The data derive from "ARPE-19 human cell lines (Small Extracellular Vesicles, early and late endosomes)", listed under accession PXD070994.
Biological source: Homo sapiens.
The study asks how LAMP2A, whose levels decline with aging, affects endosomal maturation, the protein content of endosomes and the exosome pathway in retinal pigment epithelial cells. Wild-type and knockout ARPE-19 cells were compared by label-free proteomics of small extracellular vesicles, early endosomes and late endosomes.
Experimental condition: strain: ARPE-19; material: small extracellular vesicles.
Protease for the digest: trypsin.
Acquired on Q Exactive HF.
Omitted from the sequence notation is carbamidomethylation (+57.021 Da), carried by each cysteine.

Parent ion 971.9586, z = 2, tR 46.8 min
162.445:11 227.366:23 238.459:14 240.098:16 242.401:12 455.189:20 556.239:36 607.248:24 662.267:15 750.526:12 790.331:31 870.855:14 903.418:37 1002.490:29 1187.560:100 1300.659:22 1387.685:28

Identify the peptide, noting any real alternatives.
(-17.03)-QQSQTSIGQVIQEGGEDR
Conf.: confident

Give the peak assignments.
- b2, 240.098
- b4, 455.189
- b5, 556.239
- y6, 662.267
- y7, 790.331
- y8, 903.418
- y9, 1002.490
- y11, 1187.560
- y12, 1300.659
- y13, 1387.685

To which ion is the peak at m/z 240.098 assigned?
Ion b2 is the peak at m/z 240.098: the first 2 residues (QQ), charge 1+.

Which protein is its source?
Intraflagellar transport protein 81 homolog (IFT81, Q8WYA0), residues 656 to 673.